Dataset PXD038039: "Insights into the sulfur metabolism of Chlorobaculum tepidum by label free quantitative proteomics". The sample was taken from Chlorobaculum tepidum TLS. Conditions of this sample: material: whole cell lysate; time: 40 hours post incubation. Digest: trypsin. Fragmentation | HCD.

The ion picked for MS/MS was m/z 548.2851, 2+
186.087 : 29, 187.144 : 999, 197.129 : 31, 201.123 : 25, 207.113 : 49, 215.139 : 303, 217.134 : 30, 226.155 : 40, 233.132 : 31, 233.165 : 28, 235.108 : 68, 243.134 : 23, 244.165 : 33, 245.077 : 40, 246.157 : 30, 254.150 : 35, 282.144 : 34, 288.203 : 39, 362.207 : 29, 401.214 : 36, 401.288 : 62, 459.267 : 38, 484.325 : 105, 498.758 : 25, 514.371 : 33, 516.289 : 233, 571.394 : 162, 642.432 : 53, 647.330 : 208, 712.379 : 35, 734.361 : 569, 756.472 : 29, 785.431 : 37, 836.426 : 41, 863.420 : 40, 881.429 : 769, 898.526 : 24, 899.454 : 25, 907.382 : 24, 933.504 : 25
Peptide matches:
  TLFSMGNVAR (confidence 99%)
Modifications: none
Monoisotopic mass: 1094.5543 Da
Bond coverage: 6 of 9
Protein: Carotenoid isomerase, putative (CT0649, Q8KEN7)
Organism: Chlorobaculum tepidum
Neutral mass: 1094.556 Da
Assigned peaks:
186.087 : 29 unknown, 187.144 : 999 a(2), 197.129 : 31 b(2)-H2O, 201.123 : 25 unknown, 207.113 : 49 int(FS-CO), 215.139 : 303 b(2), 217.134 : 30 unknown, 226.155 : 40 unknown, 233.132 : 31 unknown, 233.165 : 28 unknown, 235.108 : 68 int(FS), 243.134 : 23 unknown, 244.165 : 33 unknown, 245.077 : 40 unknown, 246.157 : 30 y(2), 254.150 : 35 unknown, 282.144 : 34 unknown, 288.203 : 39 unknown, 362.207 : 29 b(3), 401.214 : 36 unknown, 401.288 : 62 unknown, 459.267 : 38 y(4), 484.325 : 105 unknown, 498.758 : 25 unknown, 514.371 : 33 unknown, 516.289 : 233 y(5), 571.394 : 162 unknown, 642.432 : 53 unknown, 647.330 : 208 y(6), 712.379 : 35 unknown, 734.361 : 569 y(7), 756.472 : 29 unknown, 785.431 : 37 unknown, 836.426 : 41 unknown, 863.420 : 40 y(8)-H2O, 881.429 : 769 y(8), 898.526 : 24 unknown, 899.454 : 25 unknown, 907.382 : 24 unknown, 933.504 : 25 unknown